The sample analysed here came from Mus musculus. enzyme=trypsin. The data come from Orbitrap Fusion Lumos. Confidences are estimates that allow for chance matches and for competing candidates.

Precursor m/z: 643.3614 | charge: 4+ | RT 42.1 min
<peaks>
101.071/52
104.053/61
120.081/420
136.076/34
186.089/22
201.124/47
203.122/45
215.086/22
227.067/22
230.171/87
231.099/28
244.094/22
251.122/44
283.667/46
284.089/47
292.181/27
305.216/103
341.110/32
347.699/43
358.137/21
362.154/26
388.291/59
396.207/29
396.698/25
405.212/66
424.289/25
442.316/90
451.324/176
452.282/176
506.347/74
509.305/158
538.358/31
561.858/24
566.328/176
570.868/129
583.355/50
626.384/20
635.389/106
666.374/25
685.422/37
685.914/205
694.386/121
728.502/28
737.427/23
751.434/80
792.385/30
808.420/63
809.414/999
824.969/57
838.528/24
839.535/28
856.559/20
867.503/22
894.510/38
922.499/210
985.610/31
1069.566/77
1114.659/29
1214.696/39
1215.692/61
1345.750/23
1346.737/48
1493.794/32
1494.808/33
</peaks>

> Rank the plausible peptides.
[+304.2071]-FGGQDIFMTEEQK[+304.2071]K[+304.2071]
Confidence in the match: 0.99

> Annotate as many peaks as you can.
y1 +K[+304.2071] = 451.324, y2^2+ +K[+304.2071] = 442.316, y3^2+ +Q = 506.347, y4^2+ +E = 570.868, y5^2+ +E = 635.389, y6^2+ +T = 685.914, y7^2+ +M = 751.434, y8^2+ +F = 824.969, b1 +[+304.2071]-F = 452.282, b2 +G = 509.305, b3 +G = 566.328, b4 +Q = 694.386, b5 +D = 809.414, b6 +I = 922.499, b7 +F = 1069.566, y4-H2O^2+ = 561.858, y5-H2O^2+ = 626.384, b5-NH3 = 792.385, a1 = 424.289, a6 = 894.510, GQ internal = 186.089, TE internal = 231.099, QD internal = 244.094, GGQD internal = 358.137, imm(Q) = 101.071, imm(M) = 104.053, imm(F) = 120.081, intact tag = 305.216

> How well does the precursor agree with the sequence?
m/z (calc) = 643.3581; error = +5.2 ppm.

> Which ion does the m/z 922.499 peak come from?
Ion b6 is the peak at m/z 922.499: the first 6 residues (FGGQDI), charge 1+.